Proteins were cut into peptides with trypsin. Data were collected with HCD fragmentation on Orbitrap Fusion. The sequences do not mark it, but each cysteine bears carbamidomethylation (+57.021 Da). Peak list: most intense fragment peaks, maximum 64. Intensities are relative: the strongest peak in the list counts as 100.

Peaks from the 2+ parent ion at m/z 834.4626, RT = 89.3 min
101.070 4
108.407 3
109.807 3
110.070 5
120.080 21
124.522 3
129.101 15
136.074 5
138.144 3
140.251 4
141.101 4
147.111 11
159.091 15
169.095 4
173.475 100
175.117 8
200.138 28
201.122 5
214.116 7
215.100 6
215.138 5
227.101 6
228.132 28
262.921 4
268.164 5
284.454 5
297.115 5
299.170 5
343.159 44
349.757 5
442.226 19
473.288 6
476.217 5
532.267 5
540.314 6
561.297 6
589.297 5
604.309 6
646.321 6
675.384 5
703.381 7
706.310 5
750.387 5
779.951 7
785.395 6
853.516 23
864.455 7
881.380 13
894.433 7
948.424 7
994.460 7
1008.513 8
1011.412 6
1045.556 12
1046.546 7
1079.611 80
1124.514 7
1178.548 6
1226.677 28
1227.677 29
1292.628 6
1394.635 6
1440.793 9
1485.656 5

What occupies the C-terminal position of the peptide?
The residue is arginine (R).

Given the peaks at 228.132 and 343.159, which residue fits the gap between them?
The gap comes to 115.027. The residue that fits is aspartate (D), residue mass 115.027.

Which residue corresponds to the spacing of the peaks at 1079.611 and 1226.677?
A difference of 147.066 is observed; it matches phenylalanine (F), residue mass 147.068.

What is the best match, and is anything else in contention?
NIDVFPEPVAIANLR
Posterior probability: 99%

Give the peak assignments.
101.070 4 ?
108.407 3 ?
109.807 3 ?
110.070 5 ?
120.080 21 imm F
124.522 3 ?
129.101 15 ?
136.074 5 ?
138.144 3 ?
140.251 4 ?
141.101 4 ?
147.111 11 ?
159.091 15 ?
169.095 4 ?
173.475 100 ?
175.117 8 y(1)
200.138 28 a(2)
201.122 5 ?
214.116 7 ?
215.100 6 int. DV
215.138 5 ?
227.101 6 int. PE
228.132 28 b(2)
262.921 4 ?
268.164 5 int. PVA
284.454 5 ?
297.115 5 ?
299.170 5 int. IAN
343.159 44 b(3)
349.757 5 ?
442.226 19 b(4)
473.288 6 ?
476.217 5 ?
532.267 5 ?
540.314 6 y(10)^2
561.297 6 a(5)
589.297 5 b(5)
604.309 6 ?
646.321 6 ?
675.384 5 ?
703.381 7 ?
706.310 5 ?
750.387 5 ?
779.951 7 ?
785.395 6 ?
853.516 23 y(8)
864.455 7 ?
881.380 13 ?
894.433 7 b(8)-H2O
948.424 7 ?
994.460 7 ?
1008.513 8 ?
1011.412 6 ?
1045.556 12 ?
1046.546 7 ?
1079.611 80 y(10)
1124.514 7 ?
1178.548 6 ?
1226.677 28 y(11)
1227.677 29 y(11) M+1
1292.628 6 ?
1394.635 6 ?
1440.793 9 ?
1485.656 5 ?